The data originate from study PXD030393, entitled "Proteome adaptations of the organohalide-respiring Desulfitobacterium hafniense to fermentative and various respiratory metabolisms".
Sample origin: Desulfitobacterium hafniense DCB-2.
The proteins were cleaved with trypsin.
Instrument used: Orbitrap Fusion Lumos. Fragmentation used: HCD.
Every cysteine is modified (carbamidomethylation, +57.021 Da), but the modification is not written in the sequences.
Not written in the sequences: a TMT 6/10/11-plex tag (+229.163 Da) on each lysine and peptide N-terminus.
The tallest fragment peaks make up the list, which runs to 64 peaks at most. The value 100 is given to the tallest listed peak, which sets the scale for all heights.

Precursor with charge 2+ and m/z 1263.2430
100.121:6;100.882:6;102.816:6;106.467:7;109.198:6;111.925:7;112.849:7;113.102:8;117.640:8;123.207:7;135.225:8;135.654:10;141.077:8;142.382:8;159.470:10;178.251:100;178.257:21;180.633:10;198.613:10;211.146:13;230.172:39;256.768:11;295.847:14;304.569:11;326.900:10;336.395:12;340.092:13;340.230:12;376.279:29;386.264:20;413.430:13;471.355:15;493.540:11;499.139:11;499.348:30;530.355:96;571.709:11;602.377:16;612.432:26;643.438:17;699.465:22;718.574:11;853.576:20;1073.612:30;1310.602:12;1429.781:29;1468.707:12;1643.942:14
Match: VGILSTGSELQDVGSPLLPGK [99%]
Calculated monoisotopic mass: 2524.4518 Da
Precursor error: +7.8 ppm
Intensity explained: 46%
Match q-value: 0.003
Protein match: Molybdopterin molybdenumtransferase (Dhaf_4098, B8FTL5)
Position in protein: 177-197
Neutral mass: 2524.471 Da
Order not fixed by the main ion series: V1-G2, T6-E9, L10-D12, V13-S15, P16-L17, P19-G20
Peak annotations:
100.121:6 (n/a);100.882:6 (n/a);102.816:6 (n/a);106.467:7 (n/a);109.198:6 (n/a);111.925:7 (n/a);112.849:7 (n/a);113.102:8 (n/a);117.640:8 (n/a);123.207:7 (n/a);135.225:8 (n/a);135.654:10 (n/a);141.077:8 (n/a);142.382:8 (n/a);159.470:10 (n/a);178.251:100 (n/a);178.257:21 (n/a);180.633:10 (n/a);198.613:10 (n/a);211.146:13 (internal PL);230.172:39 (cleaved tag);256.768:11 (n/a);295.847:14 (n/a);304.569:11 (n/a);326.900:10 (n/a);336.395:12 (n/a);340.092:13 (n/a);340.230:12 (n/a);376.279:29 (y(1));386.264:20 (b(2));413.430:13 (n/a);471.355:15 (a(3));493.540:11 (n/a);499.139:11 (n/a);499.348:30 (b(3));530.355:96 (y(3));571.709:11 (n/a);602.377:16 (n/a);612.432:26 (b(4));643.438:17 (y(4));699.465:22 (b(5));718.574:11 (n/a);853.576:20 (y(6));1073.612:30 (b(9));1310.602:12 (n/a);1429.781:29 (b(12));1468.707:12 (n/a);1643.942:14 (n/a)